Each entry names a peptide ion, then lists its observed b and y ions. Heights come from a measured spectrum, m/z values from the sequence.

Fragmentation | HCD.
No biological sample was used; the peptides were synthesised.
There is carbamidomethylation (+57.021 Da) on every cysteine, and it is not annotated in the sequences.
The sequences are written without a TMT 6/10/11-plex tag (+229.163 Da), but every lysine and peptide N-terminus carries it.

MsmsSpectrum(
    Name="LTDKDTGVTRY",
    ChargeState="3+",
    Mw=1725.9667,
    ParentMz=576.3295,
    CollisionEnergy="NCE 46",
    peak_list=[(182.081, 9, "y1"), (338.182, 10, "y2"), (343.254, 40, "b1"), (439.230, 8, "y3"), (444.302, 18, "b2"), (458.797, 19, "b4++"), (516.310, 74, "b5++"), (538.298, 4, "y4"), (559.329, 81, "b3"), (566.834, 23, "b6++"), (584.830, 8, "y8++"), (595.345, 74, "b7++"), (644.879, 8, "b8++"), (696.367, 100, "y6"), (811.394, 10, "y7")]
)

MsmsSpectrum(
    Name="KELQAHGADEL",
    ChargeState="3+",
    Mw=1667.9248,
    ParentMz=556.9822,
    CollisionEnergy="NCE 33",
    peak_list=[(132.102, 11, "y1"), (261.145, 4, "y2"), (358.739, 11, "b2++"), (376.171, 4, "y3"), (415.281, 7, "b3++"), (479.310, 43, "b4++"), (514.829, 100, "b5++"), (583.358, 61, "b6++"), (611.869, 29, "b7++"), (641.289, 4, "y6"), (647.388, 18, "b8++"), (704.901, 46, "b9++"), (769.422, 21, "b10++"), (1028.651, 7, "b5")]
)

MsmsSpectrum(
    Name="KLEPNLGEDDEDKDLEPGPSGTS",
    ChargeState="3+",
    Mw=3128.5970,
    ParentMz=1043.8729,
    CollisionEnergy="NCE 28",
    peak_list=[(415.281, 7, "b3++"), (448.204, 12, "y5"), (505.225, 5, "y6"), (520.829, 3, "b5++"), (577.371, 5, "b6++"), (587.428, 2, "b1"), (602.278, 100, "y7"), (605.882, 2, "b7++"), (670.403, 3, "b8++"), (700.512, 1, "b2"), (727.916, 5, "b9++"), (731.321, 5, "y8"), (785.430, 5, "b10++"), (829.555, 6, "b3"), (844.405, 1, "y9"), (849.951, 1, "b11++"), (907.465, 5, "b12++"), (1086.094, 3, "b13++"), (1143.607, 10, "b14++"), (1153.734, 1, "b6"), (1200.149, 11, "b15++"), (1264.670, 85, "b16++"), (1316.690, 1, "y11"), (1341.708, 6, "b18++")]
)

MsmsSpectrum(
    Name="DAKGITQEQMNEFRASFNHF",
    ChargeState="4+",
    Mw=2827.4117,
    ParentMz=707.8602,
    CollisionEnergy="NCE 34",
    peak_list=[(166.086, 12, "y1"), (303.145, 37, "y2"), (345.197, 21, "b1"), (387.250, 7, "b3++"), (415.760, 14, "b4++"), (472.302, 36, "b5++"), (513.251, 3, "y8++"), (522.826, 21, "b6++"), (586.856, 25, "b7++"), (651.377, 40, "b8++"), (703.038, 10, "b14+++"), (715.406, 34, "b9++"), (726.717, 3, "b15+++"), (755.728, 18, "b16+++"), (780.926, 7, "b10++"), (804.751, 25, "b17+++"), (805.069, 26, "y18+++"), (837.948, 5, "b11++"), (842.765, 100, "b18+++"), (888.452, 3, "b19+++"), (902.469, 7, "b12++"), (1133.089, 4, "b16++"), (1207.100, 4, "y18++")]
)

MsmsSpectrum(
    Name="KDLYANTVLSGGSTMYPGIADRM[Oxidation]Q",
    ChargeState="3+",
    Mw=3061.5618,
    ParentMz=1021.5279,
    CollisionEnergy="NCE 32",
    peak_list=[(147.076, 4, "y1"), (351.731, 15, "b2++"), (408.273, 4, "b3++"), (450.213, 8, "y3"), (452.221, 9, "y8++"), (489.805, 11, "b4++"), (525.323, 13, "b5++"), (533.753, 4, "y9++"), (565.240, 3, "y4"), (582.345, 33, "b6++"), (587.428, 3, "b1"), (632.869, 100, "b7++"), (636.277, 10, "y5"), (682.403, 90, "b8++"), (702.455, 7, "b2"), (738.945, 62, "b9++"), (749.361, 2, "y6"), (782.461, 23, "b10++"), (806.383, 5, "y7"), (810.972, 5, "b11++"), (815.539, 3, "b3"), (882.998, 11, "b13++"), (903.435, 46, "y8"), (933.522, 11, "b14++"), (978.602, 4, "b4"), (999.043, 9, "b15++"), (1049.640, 4, "b5"), (1066.499, 12, "y9"), (1080.574, 9, "b16++"), (1163.682, 5, "b6"), (1197.539, 5, "y10"), (1264.730, 5, "b7"), (1298.587, 4, "y11"), (1363.799, 7, "b8"), (1385.619, 2, "y12"), (1442.640, 3, "y13"), (1476.883, 4, "b9"), (1499.662, 4, "y14"), (1586.694, 5, "y15"), (1699.778, 3, "y16")]
)

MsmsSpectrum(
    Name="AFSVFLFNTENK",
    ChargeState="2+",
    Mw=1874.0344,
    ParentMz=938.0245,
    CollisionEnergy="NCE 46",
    peak_list=[(301.207, 80, "b1"), (376.276, 23, "y1"), (448.276, 61, "b2"), (490.319, 14, "y2"), (535.308, 100, "b3"), (619.361, 7, "y3"), (634.376, 50, "b4"), (720.409, 6, "y4"), (781.445, 39, "b5"), (834.452, 5, "y5"), (894.529, 9, "b6"), (981.520, 2, "y6"), (1041.597, 2, "b7")]
)

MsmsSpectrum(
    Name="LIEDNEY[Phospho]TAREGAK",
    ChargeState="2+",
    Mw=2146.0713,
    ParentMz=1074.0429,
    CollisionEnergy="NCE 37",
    peak_list=[(343.254, 100, "b1"), (376.276, 29, "y1"), (447.313, 6, "y2"), (456.338, 44, "b2"), (504.334, 26, "y3"), (585.381, 26, "b3"), (602.800, 3, "y8++"), (633.377, 17, "y4"), (667.321, 2, "y9++"), (700.408, 62, "b4"), (724.343, 28, "y10++"), (757.858, 6, "b10++"), (781.856, 7, "y11++"), (789.478, 8, "y5"), (814.451, 11, "b5"), (860.515, 9, "y6"), (886.409, 3, "b13++"), (902.919, 9, "y13++"), (943.493, 13, "b6"), (961.563, 8, "y7"), (1186.523, 4, "b7"), (1204.593, 6, "y8"), (1333.635, 3, "y9"), (1447.678, 19, "y10"), (1562.705, 8, "y11"), (1691.748, 4, "y12"), (1804.832, 6, "y13")]
)

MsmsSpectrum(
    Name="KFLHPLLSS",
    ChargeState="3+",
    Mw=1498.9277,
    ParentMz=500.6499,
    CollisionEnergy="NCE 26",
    peak_list=[(106.050, 1, "y1"), (193.082, 8, "y2"), (306.166, 3, "y3"), (424.294, 5, "b3++"), (492.823, 100, "b4++"), (516.303, 8, "y5"), (541.350, 4, "b5++"), (597.892, 28, "b6++"), (654.434, 11, "b7++"), (697.950, 1, "b8++")]
)

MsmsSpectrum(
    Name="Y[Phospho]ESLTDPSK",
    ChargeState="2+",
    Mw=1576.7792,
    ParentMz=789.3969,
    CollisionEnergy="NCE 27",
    peak_list=[(376.276, 5, "y1"), (463.308, 1, "y2"), (473.200, 3, "b1"), (560.361, 100, "y3"), (602.242, 4, "b2"), (675.387, 3, "y4"), (689.274, 2, "b3"), (776.435, 4, "y5"), (802.359, 3, "b4"), (889.519, 1, "y6"), (903.406, 2, "b5"), (976.551, 2, "y7"), (1018.433, 54, "b6")]
)